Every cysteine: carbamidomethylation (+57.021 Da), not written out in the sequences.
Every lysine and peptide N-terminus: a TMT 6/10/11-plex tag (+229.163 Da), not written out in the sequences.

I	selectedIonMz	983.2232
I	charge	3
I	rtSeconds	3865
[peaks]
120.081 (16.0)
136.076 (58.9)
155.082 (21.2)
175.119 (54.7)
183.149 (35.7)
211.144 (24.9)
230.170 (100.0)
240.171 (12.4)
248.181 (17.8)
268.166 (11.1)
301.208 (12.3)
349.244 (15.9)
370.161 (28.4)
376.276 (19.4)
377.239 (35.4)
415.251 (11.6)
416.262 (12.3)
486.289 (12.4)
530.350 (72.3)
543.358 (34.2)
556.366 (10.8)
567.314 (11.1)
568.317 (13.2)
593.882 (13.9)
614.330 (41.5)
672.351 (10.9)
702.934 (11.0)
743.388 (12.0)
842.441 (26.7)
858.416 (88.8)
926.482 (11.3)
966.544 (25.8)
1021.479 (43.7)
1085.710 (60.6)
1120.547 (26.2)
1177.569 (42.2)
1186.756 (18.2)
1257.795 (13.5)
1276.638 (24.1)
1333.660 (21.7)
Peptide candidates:
* ANAEGADYVGVGPIFATPTKPGK 99%
Elemental formula: C126[13C]12H218N29[15N]3O38 | Precursor mass error: +1.8 ppm | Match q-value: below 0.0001 | Order taken from the database: E4-G5, P13-I14, P18-K20, P21-G22
Ion assignments: 120.081 -> Imm-F; 136.076 -> Imm-Y; 155.082 -> int GP; 183.149 -> int PI-28; 211.144 -> int PI; 230.170 -> cleaved tag; 268.166 -> int GPI; 301.208 -> b1; 376.276 -> y1; 415.251 -> b2; 486.289 -> b3; 530.350 -> y3; 543.358 -> y6^2+; 556.366 -> int PTK; 593.882 -> y7^2+; 672.351 -> b5; 702.934 -> y9^2+; 743.388 -> b6; 858.416 -> b7; 1021.479 -> b8; 1085.710 -> y6; 1120.547 -> b9; 1177.569 -> b10; 1186.756 -> y7; 1257.795 -> y8; 1276.638 -> b11; 1333.660 -> b12

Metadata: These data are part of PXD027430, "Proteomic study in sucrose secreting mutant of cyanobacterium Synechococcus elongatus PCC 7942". Organism of origin: Synechococcus elongatus PCC 7942 = FACHB-805. Experimental condition: strain: PCC 7942. Peptides were generated by digestion with trypsin. Measurements were performed with Q Exactive HF as the instrument.